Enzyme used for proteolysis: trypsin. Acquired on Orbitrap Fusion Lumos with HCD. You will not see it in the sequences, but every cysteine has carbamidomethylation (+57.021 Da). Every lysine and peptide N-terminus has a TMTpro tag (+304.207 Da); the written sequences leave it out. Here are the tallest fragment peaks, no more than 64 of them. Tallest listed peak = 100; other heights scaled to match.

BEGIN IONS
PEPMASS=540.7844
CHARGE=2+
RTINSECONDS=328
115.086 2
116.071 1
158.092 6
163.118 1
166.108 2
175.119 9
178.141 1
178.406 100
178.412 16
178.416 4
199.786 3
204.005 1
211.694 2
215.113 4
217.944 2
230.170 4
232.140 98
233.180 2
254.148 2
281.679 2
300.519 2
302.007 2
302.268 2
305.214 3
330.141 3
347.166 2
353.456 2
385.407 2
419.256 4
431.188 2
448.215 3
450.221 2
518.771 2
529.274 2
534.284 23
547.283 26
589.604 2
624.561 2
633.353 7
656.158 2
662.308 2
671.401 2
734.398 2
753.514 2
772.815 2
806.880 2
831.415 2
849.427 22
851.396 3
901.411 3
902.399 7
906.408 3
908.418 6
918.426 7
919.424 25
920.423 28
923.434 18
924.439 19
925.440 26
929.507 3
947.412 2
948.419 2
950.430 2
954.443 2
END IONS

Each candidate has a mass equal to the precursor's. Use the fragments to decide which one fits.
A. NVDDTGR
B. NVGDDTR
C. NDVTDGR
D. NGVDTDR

C. Count of matched b and y ions: 7 for A, 3 for B, 11 for C and 3 for D.

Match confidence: 0.99
What each peak is:
  175.119 y1
  232.140 y2
  347.166 y3
  448.215 y4
  547.283 y5
  662.308 y6
  419.256 b1
  534.284 b2
  633.353 b3
  734.398 b4
  849.427 b5
  158.092 y1-NH3
  215.113 y2-NH3
  330.141 y3-NH3
  431.188 y4-NH3
  529.274 y5-H2O
  831.415 b5-H2O
  305.214 tag ion